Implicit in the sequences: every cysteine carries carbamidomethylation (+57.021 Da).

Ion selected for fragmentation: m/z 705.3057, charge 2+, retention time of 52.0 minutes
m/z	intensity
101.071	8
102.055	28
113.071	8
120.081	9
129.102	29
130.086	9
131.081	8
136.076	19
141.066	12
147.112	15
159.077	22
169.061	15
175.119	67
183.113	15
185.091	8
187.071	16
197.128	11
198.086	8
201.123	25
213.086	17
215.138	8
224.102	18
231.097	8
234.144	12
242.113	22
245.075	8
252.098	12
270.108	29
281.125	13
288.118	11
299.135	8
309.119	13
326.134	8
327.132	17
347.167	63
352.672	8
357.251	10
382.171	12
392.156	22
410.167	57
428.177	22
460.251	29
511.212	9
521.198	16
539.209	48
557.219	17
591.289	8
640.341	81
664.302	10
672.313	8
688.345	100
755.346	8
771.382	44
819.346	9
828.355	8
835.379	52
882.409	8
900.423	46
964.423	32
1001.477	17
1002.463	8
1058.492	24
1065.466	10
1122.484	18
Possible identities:
1) EGTGTEM[+15.9949]PMIGDR: secure
Modifications: oxidation on M7
Chemical formula: C55H92N16O23S2
Monoisotopic mass: 1408.5963 Da
Mass error: +0.4 ppm
Share of listed intensity explained: 53%
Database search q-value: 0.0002
Source protein: Peptidyl-prolyl cis-trans isomerase FKBP4 (FKBP4, Q02790)
Residues: 40-52
Residues whose order the peaks leave open: E1-G2, G11-D12
Fragment assignments:
y1: 175.119
y3: 347.167
y4: 460.251
y5: 591.289
y6: 688.345
y7: 835.379
y8: 964.423
y9: 1065.466
y10: 1122.484
b2: 187.071
b3: 288.118
y7-CH4SO: 771.382
y8-CH4SO: 900.423
y9-CH4SO: 1001.477
y10-CH4SO: 1058.492
b2-H2O: 169.061
b3-H2O: 270.108
b4-H2O: 327.132
b5-H2O: 428.177
b6-H2O: 557.219
a1: 102.055
a2: 159.077
int. TE-H2O: 213.086
int. TE: 231.097

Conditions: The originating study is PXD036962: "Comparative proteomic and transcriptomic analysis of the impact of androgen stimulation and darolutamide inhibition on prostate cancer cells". Organism of origin: Homo sapiens. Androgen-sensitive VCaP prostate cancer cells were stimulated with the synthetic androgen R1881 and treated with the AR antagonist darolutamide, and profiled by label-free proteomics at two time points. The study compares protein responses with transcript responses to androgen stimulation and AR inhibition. Conditions of this sample: strain: VCaP; material: prostate cancer cell line. Proteins were proteolysed with trypsin. MS/MS on Q Exactive Plus, fragmentation by HCD.